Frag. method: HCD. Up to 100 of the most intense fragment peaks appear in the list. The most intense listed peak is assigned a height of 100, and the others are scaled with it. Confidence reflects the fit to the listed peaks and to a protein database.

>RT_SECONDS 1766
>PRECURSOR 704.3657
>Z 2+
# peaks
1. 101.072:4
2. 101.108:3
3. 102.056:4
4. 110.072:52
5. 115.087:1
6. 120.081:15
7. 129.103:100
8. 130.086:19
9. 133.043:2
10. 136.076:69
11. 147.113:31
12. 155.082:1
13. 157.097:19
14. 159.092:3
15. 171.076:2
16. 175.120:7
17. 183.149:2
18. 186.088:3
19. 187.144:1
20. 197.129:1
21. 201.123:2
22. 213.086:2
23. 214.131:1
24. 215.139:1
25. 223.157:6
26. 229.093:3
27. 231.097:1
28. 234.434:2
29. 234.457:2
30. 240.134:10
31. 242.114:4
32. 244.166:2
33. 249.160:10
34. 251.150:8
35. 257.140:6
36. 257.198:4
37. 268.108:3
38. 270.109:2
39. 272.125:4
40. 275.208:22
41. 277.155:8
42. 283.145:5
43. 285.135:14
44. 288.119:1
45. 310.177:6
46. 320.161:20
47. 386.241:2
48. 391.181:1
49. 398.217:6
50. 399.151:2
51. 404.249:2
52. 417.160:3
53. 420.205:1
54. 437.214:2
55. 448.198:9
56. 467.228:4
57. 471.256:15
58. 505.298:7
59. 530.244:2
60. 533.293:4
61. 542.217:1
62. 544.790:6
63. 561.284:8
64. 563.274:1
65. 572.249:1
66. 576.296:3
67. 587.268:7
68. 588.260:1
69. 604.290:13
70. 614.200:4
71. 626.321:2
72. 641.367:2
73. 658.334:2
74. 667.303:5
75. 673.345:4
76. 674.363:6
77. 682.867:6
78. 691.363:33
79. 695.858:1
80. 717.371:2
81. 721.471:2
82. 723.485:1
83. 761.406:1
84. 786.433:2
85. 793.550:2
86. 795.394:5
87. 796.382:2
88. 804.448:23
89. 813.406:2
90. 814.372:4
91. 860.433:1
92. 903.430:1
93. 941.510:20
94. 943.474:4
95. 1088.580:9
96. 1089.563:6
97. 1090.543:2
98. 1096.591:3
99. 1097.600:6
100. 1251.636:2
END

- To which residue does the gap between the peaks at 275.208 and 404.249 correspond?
  They sit 129.041 apart, and that matches glutamate (E) (residue mass 129.043).

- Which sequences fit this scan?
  {"[+43.0058]-LYFHIGETEKK": "99%"}

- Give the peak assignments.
  129.103  a1
136.076  imm(Y)
110.072  imm(H)
691.363  y6
147.113  y1
804.448  y7
275.208  y2
320.161  b2
941.510  y8
130.086  y1-NH3
157.097  b1
120.081  imm(F)
471.256  y8++
285.135  internal FH
604.290  b4
1088.580  y9
448.198  internal YFH
561.284  internal YFHI
251.150  internal HI
505.298  y4
223.157  internal HI-CO
257.140  internal FH-CO
398.217  internal FHI
544.790  y9++
467.228  b3
257.198  y2-H2O
102.056  imm(E)
673.345  y6-H2O
417.160  internal GETE
101.108  imm(K)
576.296  a4
626.321  y10++
437.214  internal HIGE
270.109  internal GET-H2O
1251.636  y10
404.249  y3
717.371  b5
386.241  y3-H2O
213.086  internal ET-H2O
786.433  y7-H2O
288.119  internal GET
231.097  internal ET
903.430  b7
695.858  prec-NH3++